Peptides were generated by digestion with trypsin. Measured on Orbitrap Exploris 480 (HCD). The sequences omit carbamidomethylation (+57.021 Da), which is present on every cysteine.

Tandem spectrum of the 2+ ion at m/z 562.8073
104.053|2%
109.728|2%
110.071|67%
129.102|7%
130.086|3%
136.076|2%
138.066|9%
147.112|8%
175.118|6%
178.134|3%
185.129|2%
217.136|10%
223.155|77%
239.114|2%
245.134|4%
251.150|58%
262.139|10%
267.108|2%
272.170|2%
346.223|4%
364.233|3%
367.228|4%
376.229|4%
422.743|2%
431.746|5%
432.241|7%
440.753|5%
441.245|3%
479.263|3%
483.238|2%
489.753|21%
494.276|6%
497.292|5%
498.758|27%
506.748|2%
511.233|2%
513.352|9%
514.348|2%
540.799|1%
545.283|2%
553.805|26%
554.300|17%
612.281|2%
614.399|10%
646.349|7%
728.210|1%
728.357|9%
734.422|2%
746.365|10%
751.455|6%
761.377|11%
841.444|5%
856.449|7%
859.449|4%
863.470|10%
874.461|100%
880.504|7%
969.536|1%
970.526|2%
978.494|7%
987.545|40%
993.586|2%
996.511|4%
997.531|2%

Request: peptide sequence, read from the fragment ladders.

The uncharged mass of the precursor at m/z 562.8073 (2+) is 1123.600 Da.

From the C-terminus, the y series, with water plus one proton (19.018) as its origin:
y1 147.112: +128.094 = K
y2 262.139: +115.027 = D
y? 646.349: +384.210 = residues left unassigned
y? 761.377: +115.028 = D
y? 874.461: +113.084 = L/I
y? 987.545: +113.084 = L/I
Beyond the last y ion, up to the whole peptide (MH+): 137.06 = H

For the b series, read from the N-terminus and start from a proton (1.007):
b2 251.150: +250.143 = perhaps H + L/I (order unknown)
b3 364.233: +113.083 = L/I
b4 479.263: +115.030 = D
b6 734.422: +255.159 = perhaps R + V (order unknown)
b7 863.470: +129.048 = E
b8 978.494: +115.024 = D
MH+ minus water minus the last b ion: 128.10 = K

Sequence with mass gaps: HLLD[gap 255.159]EDK. Read L as L or I.

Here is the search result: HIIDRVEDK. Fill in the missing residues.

RV accounts for the 255.159 gap (calc. 255.170).
Whole peptide: calculated 1123.599 Da, measured 1123.600.

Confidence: very high, 99%
Annotated peaks: y1+ at 147.112, y2+ at 262.139, y5+ at 646.349, y6+ at 761.377, y7+ at 874.461, y8+ at 987.545, y8++ at 494.276, b2+ at 251.150, b3+ at 364.233, b4+ at 479.263, b6+ at 734.422, b7+ at 863.470, b7++ at 432.241, b8+ at 978.494, b8++ at 489.753, y1-H2O+ at 129.102, y1-NH3+ at 130.086, y7-H2O+ at 856.449, y8-H2O+ at 969.536, y8-NH3+ at 970.526, b3-H2O+ at 346.223, a2+ at 223.155, precursor-H2O++ at 553.805, Imm-H at 110.071
Probably co-isolated: MLEHTPIKR (2+), giving y1+ at 175.118, b4+ at 511.233, y4+ at 513.352, b5+ at 612.281, y5+ at 614.399, y6+ at 751.455, y8+ at 993.586